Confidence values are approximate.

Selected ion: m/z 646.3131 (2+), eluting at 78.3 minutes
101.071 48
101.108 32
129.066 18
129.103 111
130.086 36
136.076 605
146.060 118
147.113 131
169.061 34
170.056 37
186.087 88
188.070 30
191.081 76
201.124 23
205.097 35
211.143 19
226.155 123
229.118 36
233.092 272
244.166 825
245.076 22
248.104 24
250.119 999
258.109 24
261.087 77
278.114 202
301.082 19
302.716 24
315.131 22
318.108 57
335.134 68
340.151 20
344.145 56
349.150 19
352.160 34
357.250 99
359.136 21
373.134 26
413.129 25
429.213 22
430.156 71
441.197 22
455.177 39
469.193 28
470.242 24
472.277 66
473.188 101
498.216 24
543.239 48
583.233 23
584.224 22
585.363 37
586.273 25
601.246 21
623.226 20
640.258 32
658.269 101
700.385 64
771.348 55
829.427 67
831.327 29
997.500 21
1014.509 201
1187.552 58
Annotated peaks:
| m/z | ion |
|---|---|
| 147.113 | y(1) |
| 244.166 | y(2) |
| 357.250 | y(3) |
| 472.277 | y(4) |
| 585.363 | y(5) |
| 700.385 | y(6) |
| 829.427 | y(7) |
| 1014.509 | y(9) |
| 278.114 | b(2) |
| 335.134 | b(3) |
| 129.103 | y(1)-18 |
| 130.086 | y(1)-17 |
| 226.155 | y(2)-18 |
| 470.242 | y(8)-18^2 |
| 261.087 | b(2)-17 |
| 318.108 | b(3)-17 |
| 250.119 | a(2) |
| 186.087 | GQ internal |
| 201.124 | DI-28 internal |
| 211.143 | IP internal |
| 229.118 | DI internal |
| 245.076 | ED internal |
| 258.109 | QE internal |
| 315.131 | GQE internal |
| 344.145 | DID internal |
| 349.150 | YGQ internal |
| 373.134 | QED internal |
| 430.156 | GQED internal |
| 473.188 | EDID internal |
| 101.071 | imm. Q |
| 101.108 | imm. K |
| 136.076 | imm. Y |
Possible sequences:
1) NYGQEDIDIPK, 0.99
Molecular formula: C56H86N14O21; Precursor error: +1.9 ppm; Share of listed intensity explained: 76%; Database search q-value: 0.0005; Protein match: ANK_REP_REGION domain-containing protein (CELE_R31.2, Q22015); Observed mass: 1290.612 Da

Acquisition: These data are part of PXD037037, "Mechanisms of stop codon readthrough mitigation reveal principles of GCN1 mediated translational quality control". The study covers Caenorhabditis elegans and Homo sapiens. Proteolysis: trypsin. Tandem mass spectra were obtained on Q Exactive HF by means of HCD fragmentation.